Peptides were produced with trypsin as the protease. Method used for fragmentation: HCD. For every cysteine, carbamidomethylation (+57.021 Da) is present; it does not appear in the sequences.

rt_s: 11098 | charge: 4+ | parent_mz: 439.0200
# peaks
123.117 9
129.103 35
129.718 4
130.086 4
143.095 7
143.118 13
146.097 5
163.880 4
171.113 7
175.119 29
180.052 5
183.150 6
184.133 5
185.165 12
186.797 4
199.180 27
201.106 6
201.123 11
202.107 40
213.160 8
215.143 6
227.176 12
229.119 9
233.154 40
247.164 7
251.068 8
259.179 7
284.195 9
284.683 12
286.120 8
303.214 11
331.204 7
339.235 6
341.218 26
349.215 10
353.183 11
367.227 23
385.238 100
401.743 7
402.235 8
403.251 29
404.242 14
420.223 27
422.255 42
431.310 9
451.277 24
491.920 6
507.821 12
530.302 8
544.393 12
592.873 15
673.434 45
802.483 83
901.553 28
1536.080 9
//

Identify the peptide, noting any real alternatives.
1) IINPMGLLVEELKKR: 90%

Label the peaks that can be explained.
175.119 -> y1, 303.214 -> y2, 431.310 -> y3, 544.393 -> y4, 673.434 -> y5, 802.483 -> y6, 401.743 -> y6++, 901.553 -> y7, 451.277 -> y7++, 507.821 -> y8++, 592.873 -> y10++, 227.176 -> b2, 341.218 -> b3, 199.180 -> a2, 284.195 -> internal GLL, 286.120 -> internal PMG

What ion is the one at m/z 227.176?
The m/z 227.176 peak is b2, meaning the first 2 residues (II), charge 1+.

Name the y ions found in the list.
y1, y2, y3, y4, y5, y6, y7, y8 and y10.

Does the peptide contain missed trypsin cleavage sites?
The sequence shows 2: after K13 and K14.